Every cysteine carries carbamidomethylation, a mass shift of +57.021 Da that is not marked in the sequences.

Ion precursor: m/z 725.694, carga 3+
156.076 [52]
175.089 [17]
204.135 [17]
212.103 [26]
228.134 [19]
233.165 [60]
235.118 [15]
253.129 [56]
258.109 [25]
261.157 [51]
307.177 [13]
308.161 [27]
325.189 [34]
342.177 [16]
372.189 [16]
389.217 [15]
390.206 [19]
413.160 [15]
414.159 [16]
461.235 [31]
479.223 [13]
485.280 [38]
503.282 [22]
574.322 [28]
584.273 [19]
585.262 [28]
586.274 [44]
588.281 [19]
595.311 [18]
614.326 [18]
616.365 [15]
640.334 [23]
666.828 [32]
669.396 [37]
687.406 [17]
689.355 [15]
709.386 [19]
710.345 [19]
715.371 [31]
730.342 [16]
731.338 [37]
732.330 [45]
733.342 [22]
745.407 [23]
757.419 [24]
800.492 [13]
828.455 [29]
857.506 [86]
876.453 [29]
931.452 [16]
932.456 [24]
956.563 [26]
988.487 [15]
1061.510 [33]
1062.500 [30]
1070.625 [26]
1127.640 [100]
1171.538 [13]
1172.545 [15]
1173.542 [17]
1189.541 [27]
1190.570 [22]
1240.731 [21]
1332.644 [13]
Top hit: AMLNNLVSPSSGQMELLENK, 0.90
PTMs: none
Chemical formula: C91H155N25O32S2
Explained intensity: 18%
Cleavages seen: 8 of 19
Precursor neutral mass: 2174.060 Da
Assigned peaks: 175.089 a2, 261.157 y2, 372.189 y3-H2O, 485.280 y4-H2O, 503.282 y4, 616.365 y5, 666.828 y12^2, 710.345 y13^2, 745.407 y6, 876.453 y7, 1061.510 y9, 1332.644 y12
Probably co-isolated: NPLGNVGLLIGEAGK, charge 2, m/z 726.41; its peaks: 204.135 y2, 212.103 b2, 325.189 b3, 461.235 y5, 574.322 y6, 687.406 y7, 800.492 y8, 857.506 y9, 1070.625 y11, 1127.640 y12, 1240.731 y13

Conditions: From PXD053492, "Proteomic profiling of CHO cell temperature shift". The biological source of the sample is Cricetulus griseus. Experimental condition: strain: CHO-K1 (monoclonal antibody producing); material: cells; medium: SFM-II; treatment: temperature shift to 31 °C. Digested with trypsin. Spectra from Orbitrap Eclipse, fragmentation method HCD.